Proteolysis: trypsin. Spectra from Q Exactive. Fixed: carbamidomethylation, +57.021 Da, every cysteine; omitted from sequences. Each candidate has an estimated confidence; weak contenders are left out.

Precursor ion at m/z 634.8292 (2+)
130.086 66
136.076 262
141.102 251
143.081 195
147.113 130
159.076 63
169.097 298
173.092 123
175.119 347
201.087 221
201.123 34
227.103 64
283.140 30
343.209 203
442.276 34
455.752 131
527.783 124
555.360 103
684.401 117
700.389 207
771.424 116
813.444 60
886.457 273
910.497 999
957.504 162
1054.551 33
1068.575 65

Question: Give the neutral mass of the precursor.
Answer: The calculation (m/z − 1.00728) × 2 returns 1267.644 Da.

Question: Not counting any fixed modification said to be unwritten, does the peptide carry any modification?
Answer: None.

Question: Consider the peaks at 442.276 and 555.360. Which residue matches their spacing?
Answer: Gap: 113.084 | Match: leucine or isoleucine (L/I) | Residue mass: 113.084

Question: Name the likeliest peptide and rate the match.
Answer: AEGTPEEIVPAR
P(correct): 99%

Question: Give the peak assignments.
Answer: 175.119 y1, 343.209 y3, 442.276 y4, 555.360 y5, 684.401 y6, 813.444 y7, 910.497 y8, 455.752 y8²⁺, 1068.575 y10, 201.087 b2, 173.092 a2, 141.102 int(PA-CO), 159.076 int(GT), 169.097 int(PA), 227.103 int(PE)

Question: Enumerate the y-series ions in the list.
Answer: y1, y3, y4, y5, y6, y7, y8 and y10.